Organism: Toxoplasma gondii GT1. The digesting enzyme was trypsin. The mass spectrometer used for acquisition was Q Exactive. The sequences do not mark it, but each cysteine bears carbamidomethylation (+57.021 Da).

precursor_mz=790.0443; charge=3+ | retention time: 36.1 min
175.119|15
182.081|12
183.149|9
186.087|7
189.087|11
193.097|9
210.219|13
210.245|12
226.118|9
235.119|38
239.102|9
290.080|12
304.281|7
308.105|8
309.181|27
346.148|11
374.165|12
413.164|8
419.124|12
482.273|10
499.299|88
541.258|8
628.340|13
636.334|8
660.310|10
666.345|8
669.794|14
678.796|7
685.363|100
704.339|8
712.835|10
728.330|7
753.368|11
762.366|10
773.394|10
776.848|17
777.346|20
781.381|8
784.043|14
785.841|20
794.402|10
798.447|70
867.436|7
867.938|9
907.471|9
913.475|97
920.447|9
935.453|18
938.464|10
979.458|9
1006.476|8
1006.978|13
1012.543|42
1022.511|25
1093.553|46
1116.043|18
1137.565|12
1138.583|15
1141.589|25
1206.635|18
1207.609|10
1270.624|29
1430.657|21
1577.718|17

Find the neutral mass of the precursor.
The m/z less the proton mass (1.00728), all multiplied by 3, is 2367.111 Da.

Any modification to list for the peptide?
No, none to report.

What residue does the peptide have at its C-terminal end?
Arginine (R)

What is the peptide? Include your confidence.
1) HPEADKLFCEEVDIGEPQVR: 0.99

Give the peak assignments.
685.363 = y6+ | 913.475 = y8+ | 499.299 = y4+ | 798.447 = y7+ | 1012.543 = y9+ | 235.119 = b2+ | 1270.624 = y11+ | 1141.589 = y10+ | 1430.657 = y12+ | 785.841 = b13++ | 777.346 = b13-H2O++ isotope | 1116.043 = y19++ | 776.848 = b13-H2O++ | 1577.718 = y13+ | 175.119 = y1+ | 784.043 = precursor-H2O+++ | 669.794 = b11-H2O++ | 628.340 = y5+ | 419.124 = CEE internal | 290.080 = CE internal | 346.148 = b3-H2O+ | 482.273 = y4-NH3+ | 660.310 = b6-H2O+ | 938.464 = b8+ | 773.394 = b7-H2O+ | 226.118 = PQ internal | 308.105 = FC internal | 541.258 = PEADK internal | 413.164 = PEAD internal | 728.330 = b12++ | 678.796 = b11++

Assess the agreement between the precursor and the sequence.
-2.3 ppm, based on a calculated m/z of 790.0461.

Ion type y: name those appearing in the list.
y1, y4, y5, y6, y7, y8, y9, y10, y11, y12, y13 and y19.

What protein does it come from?
tRNA binding domain-containing protein (TGGT1_223140, S7UK62), residues 325 to 344.

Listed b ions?
b2, b8, b11, b12 and b13.